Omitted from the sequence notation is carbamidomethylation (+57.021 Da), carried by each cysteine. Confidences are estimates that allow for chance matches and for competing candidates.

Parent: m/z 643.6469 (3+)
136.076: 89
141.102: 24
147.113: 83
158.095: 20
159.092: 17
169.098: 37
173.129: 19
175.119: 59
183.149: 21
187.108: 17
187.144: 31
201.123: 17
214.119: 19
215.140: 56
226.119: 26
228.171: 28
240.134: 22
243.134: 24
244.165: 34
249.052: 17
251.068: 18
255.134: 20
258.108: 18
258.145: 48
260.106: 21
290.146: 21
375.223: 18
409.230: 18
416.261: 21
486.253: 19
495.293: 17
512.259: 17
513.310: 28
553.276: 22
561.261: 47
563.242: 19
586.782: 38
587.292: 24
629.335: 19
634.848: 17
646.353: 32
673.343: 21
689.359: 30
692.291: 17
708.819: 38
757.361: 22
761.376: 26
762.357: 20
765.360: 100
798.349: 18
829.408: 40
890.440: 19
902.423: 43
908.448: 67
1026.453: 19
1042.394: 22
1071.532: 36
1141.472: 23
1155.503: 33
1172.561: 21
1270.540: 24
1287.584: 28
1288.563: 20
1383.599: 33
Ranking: {"GDVKLEDTYFDRDVEK": "high, 99%"}
Monoisotopic mass: 1927.9163 Da
Error: +1.3 ppm
Backbone bonds with an ion: 10 of 15
Protein's organism: Homo sapiens
Order not shown by the fragments: G1-V3, T8-Y9, R12-D13, V14-E15
Explained peaks: 147.113 is y1+, 375.223 is y3+, 646.353 is y5+, 761.376 is y6+, 908.448 is y7+, 1172.561 is y9+, 586.782 is y9++, 1287.584 is y10+, 708.819 is y11++, 765.360 is y12++, 829.408 is y13++, 553.276 is y13+++, 513.310 is b5+, 258.145 is y2-H2O+, 890.440 is y7-H2O+, 495.293 is b5-H2O+, 215.140 is internal LE-CO, 228.171 is internal VK, 243.134 is internal LE, 486.253 is internal KLED, 136.076 is immonium Y

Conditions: The specimen is from Homo sapiens. The sample: material: colon mucosa biopsy (sigmoid); clinical group: ulcerative colitis (non-inflamed tissue); method: nanoLC C18, Q Exactive Plus, positive DDA, label-free. Frag. method: HCD.